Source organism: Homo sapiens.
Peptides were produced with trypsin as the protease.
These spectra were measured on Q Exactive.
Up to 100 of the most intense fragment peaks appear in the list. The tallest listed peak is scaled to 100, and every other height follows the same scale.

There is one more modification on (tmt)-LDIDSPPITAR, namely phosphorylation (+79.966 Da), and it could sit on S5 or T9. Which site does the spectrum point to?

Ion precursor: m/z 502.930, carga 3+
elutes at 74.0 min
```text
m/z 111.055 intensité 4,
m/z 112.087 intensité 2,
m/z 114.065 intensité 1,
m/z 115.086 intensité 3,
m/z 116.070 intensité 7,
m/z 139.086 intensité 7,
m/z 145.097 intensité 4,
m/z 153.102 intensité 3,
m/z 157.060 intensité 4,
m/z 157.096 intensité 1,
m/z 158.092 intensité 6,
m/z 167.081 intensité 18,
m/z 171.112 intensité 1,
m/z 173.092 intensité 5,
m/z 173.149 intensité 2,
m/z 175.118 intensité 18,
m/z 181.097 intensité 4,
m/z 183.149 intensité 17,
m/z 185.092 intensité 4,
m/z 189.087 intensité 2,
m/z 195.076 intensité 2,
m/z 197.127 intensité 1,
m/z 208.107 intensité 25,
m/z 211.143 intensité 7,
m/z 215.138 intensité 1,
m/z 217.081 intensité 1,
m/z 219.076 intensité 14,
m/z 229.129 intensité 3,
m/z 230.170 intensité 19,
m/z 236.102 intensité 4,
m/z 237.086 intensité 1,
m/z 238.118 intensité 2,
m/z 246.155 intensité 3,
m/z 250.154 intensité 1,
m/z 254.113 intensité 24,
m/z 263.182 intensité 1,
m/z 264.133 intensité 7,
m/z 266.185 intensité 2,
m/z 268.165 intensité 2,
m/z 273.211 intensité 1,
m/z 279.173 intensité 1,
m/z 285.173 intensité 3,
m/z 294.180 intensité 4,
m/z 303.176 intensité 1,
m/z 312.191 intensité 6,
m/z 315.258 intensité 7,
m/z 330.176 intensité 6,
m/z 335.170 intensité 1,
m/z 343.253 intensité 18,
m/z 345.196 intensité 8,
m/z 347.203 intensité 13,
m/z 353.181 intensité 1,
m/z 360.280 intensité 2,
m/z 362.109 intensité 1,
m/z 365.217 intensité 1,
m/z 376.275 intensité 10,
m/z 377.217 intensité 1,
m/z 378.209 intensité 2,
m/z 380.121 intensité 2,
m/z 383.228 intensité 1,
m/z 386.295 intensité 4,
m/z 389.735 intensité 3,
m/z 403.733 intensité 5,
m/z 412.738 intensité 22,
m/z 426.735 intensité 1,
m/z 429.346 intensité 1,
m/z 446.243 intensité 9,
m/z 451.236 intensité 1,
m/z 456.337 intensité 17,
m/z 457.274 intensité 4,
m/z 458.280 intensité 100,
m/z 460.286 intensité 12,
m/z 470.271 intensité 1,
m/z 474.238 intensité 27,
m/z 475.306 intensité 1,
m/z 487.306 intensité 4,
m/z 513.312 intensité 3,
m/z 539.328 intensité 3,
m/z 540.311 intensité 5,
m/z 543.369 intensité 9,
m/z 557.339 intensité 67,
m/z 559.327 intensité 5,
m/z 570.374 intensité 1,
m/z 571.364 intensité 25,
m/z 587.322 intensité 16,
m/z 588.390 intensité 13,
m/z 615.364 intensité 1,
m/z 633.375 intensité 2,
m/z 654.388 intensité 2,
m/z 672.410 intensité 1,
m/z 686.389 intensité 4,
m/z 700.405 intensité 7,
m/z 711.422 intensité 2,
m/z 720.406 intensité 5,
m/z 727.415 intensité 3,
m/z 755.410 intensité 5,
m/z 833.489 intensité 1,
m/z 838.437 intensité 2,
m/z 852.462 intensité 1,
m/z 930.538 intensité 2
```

y3 at 347.203, y4 at 460.286 and y5 at 557.339 will fit S5 but will not fit T9. Localized to S5: (tmt)-LDIDS(ph)PPITAR.

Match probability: 0.99
Labelled peaks:
112.087 → Imm-R-NH3
145.097 → int(TA-CO)
158.092 → y1-NH3
173.092 → int(TA)
175.118 → y1
183.149 → int(PI-CO)
197.127 → int(IT-H2O)
211.143 → int(PI)
215.138 → int(IT)
229.129 → y2-NH3
230.170 → whole tag
246.155 → y2
279.173 → y5++
294.180 → int(PIT-H2O)
312.191 → int(PIT)
315.258 → a1
330.176 → y3-NH3
343.253 → b1
347.203 → y3
362.109 → int(S(ph)PP)
383.228 → int(PITA)
458.280 → b2
460.286 → y4
470.271 → p-H3PO4+++
539.328 → y5-H2O
540.311 → y5-NH3
543.369 → a3
557.339 → y5
571.364 → b3
654.388 → y6
686.389 → b4
755.410 → b5-H3PO4
838.437 → y8-H3PO4
852.462 → b6-H3PO4